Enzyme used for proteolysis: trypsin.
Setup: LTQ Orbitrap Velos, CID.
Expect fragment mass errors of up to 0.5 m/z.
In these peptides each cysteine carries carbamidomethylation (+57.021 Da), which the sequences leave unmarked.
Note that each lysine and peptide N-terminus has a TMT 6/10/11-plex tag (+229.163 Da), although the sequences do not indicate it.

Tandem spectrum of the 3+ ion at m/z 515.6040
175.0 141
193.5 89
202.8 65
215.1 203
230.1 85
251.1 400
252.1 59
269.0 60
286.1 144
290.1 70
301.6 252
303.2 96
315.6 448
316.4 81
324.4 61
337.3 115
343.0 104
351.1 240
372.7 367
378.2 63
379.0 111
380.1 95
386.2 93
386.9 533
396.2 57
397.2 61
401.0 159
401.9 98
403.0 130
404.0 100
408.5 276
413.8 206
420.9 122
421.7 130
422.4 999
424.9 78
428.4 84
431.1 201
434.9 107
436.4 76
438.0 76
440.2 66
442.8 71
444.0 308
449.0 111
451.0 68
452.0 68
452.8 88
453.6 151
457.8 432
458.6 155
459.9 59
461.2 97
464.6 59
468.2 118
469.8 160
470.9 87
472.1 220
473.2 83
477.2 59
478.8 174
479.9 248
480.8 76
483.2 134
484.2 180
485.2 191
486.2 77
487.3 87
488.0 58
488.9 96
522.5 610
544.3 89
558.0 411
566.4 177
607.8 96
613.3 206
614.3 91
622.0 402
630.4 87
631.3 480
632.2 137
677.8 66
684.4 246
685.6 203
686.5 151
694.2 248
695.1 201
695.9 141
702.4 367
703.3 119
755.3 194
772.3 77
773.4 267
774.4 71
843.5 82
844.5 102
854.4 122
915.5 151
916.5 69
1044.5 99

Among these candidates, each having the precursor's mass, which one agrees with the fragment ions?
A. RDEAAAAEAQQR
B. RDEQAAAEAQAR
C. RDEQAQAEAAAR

Candidate A.

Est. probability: 0.99
What each peak is: y1+ = 175.0, y2+ = 303.2, y3+ = 431.1, y5+ = 631.3, y6+ = 702.4, y7+ = 773.4, y8+ = 844.5, y9+ = 915.5, y10+ = 1044.5, b1+ = 386.2, b2++ = 251.1, b3+ = 630.4, b3++ = 315.6, b5+ = 772.3, b5++ = 386.9, b6+ = 843.5, b6++ = 422.4, b7++ = 457.8, b8++ = 522.5, b9++ = 558.0, b10++ = 622.0, y4-NH3+ = 485.2, b2-H2O+ = 483.2, y4-H2O+ or b2-NH3+ = 484.2, y4-NH3+ 13C = 486.2, y5+ 13C = 632.2, y6+ 13C = 703.3, y7+ 13C = 774.4, y9+ 13C = 916.5